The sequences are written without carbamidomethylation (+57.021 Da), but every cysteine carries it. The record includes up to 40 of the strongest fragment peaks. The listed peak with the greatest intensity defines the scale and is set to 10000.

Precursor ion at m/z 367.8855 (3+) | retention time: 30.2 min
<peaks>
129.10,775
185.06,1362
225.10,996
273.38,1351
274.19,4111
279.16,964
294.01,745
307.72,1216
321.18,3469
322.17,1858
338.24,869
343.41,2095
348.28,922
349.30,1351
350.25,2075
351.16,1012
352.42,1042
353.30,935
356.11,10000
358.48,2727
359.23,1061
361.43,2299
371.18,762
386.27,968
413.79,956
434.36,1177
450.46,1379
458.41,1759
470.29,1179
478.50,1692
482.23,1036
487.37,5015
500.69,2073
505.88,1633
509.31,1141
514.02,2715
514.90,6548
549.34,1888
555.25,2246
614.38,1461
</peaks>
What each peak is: y3 (371.18) | y4 (470.29) | y5^2 (279.16) | y6 (614.38) | y8^2 (413.79) | y9^2 (487.37) | b5^2 (273.38) | y1-H2O (129.10) | y6^2 or b6-H2O^2 (307.72) | b9^2 or y9-H2O^2 (478.50)
ID: KFVLGSVSHK
P(correct): 0.99
Other candidates: -
Monoisotopic mass: 1100.6342 Da; Precursor mass error: +0.4 ppm; Share of listed intensity explained: 19%; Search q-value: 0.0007; From protein: Universal stress protein family protein (NWMN_1600, A0A0H3K8R0); Organism: Staphylococcus aureus; Precursor neutral mass: 1100.635 Da

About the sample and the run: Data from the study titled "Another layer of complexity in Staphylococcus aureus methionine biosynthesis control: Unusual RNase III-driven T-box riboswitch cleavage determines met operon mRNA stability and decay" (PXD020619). The sample originates from Staphylococcus aureus subsp. aureus str. Newman. Digestion: trypsin. The spectra were recorded with CID fragmentation. MS2 resolution: low (0.5 m/z tolerance).